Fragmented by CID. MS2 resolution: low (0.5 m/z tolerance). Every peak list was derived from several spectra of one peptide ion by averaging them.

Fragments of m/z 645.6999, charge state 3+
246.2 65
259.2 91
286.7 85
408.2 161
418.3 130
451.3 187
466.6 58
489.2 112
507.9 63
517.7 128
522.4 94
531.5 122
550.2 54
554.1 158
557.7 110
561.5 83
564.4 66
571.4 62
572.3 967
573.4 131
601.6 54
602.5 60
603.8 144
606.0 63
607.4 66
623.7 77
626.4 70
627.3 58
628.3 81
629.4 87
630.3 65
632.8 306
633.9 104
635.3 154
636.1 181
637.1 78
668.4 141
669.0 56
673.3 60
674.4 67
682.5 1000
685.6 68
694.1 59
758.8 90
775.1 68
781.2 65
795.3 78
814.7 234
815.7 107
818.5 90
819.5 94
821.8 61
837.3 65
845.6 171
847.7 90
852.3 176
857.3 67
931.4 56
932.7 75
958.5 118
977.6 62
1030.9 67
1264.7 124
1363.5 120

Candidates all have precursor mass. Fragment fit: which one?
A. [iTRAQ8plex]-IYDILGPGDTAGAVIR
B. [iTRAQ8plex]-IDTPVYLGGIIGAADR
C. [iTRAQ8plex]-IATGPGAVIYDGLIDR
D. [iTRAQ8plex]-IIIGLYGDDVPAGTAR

Option D.

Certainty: very strong, 99%
Matched peaks: 682.5: b10 2+; 572.3: y6; 632.8: b9 2+; 814.7: b5; 451.3: y9 2+; 845.6: b14 2+; 573.4: y6 iso1; 418.3: b1; 1264.7: b9; 531.5: b2; 958.5: y10; 815.7: b5 iso1; 286.7: y6 2+; 561.5: y11 2+; 626.4: b3-H2O; 246.2: y2; 977.6: b6